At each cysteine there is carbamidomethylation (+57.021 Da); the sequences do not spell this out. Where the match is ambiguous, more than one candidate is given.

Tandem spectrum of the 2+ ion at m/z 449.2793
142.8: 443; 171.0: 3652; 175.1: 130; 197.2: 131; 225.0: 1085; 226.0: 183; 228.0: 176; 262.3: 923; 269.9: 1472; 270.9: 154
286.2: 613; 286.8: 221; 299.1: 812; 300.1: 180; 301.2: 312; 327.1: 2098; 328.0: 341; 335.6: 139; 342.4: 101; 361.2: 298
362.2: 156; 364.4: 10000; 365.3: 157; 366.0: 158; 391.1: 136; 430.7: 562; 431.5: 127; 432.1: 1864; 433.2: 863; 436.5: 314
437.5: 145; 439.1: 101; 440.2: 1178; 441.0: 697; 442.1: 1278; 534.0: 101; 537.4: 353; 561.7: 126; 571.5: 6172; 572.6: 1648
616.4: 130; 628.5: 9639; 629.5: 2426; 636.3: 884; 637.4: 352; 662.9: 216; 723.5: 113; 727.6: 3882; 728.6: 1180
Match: GLVGPIVSR
Confidence: very high
Modifications: none | Error: -0.3 ppm | Intensity explained: 80% | Protein match: Nucleoside diphosphate kinase (LEL_00078, A0A168JJP2) | Protein positions: 18-26
Interpreted peaks: 171.0 is b2, 262.3 is y2, 269.9 is b3, 286.2 is y5 2+, 327.1 is b4, 361.2 is y3, 364.4 is y7 2+, 440.2 is precursor-H2O 2+, 537.4 is b6, 571.5 is y5, 572.6 is y5 isotope, 628.5 is y6, 629.5 is y6 isotope, 636.3 is b7, 637.4 is b7 isotope, 727.6 is y7, 728.6 is y7 isotope

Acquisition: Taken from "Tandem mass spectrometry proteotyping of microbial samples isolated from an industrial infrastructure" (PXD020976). The digest was prepared with trypsin. The mass spectrometer used for acquisition was LTQ Orbitrap. Fragments were measured at unit resolution, so match them within 0.5 m/z.